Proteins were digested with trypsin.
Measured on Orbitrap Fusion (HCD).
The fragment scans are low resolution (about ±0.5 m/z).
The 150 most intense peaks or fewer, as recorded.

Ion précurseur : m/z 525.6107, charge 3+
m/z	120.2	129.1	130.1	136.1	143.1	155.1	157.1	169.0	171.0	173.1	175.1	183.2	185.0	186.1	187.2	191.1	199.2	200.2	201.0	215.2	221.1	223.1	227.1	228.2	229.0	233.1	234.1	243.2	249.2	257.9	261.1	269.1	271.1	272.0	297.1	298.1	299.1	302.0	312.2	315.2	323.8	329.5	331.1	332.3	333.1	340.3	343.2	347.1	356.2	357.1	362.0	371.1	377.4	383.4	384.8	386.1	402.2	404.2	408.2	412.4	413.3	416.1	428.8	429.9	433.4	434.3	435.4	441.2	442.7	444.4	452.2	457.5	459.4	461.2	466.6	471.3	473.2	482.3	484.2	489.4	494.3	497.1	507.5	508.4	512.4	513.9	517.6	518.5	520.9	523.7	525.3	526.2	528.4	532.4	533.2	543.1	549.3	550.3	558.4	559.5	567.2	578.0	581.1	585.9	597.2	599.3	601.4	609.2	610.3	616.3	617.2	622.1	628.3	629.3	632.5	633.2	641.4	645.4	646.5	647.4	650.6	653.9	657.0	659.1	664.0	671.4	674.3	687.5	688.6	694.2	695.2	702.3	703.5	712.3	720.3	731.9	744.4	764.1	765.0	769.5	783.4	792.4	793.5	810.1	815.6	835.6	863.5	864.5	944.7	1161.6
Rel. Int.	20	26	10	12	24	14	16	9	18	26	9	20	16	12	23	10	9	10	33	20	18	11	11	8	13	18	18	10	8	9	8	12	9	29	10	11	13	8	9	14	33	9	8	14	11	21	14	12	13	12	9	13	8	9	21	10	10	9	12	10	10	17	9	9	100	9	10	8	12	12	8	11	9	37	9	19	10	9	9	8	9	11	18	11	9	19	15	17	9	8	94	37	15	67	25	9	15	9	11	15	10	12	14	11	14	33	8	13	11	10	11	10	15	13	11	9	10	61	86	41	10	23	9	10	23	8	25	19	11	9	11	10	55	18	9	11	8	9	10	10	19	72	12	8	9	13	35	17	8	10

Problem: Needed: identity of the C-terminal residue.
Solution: That is lysine (K).

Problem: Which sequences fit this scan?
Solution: AEAAAGAGLAFLAENAK (99%)

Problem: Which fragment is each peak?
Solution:
792.4 → y7
532.4 → y5
645.4 → y6
461.2 → y4
863.5 → y8
201.0 → b2
599.3 → b8
173.1 → a2
533.2 → y5 M+1
471.3 → b6
783.4 → b10
712.3 → b9
864.5 → y8 M+1
343.2 → b4
332.3 → y3
793.5 → y7 M+1
1161.6 → y12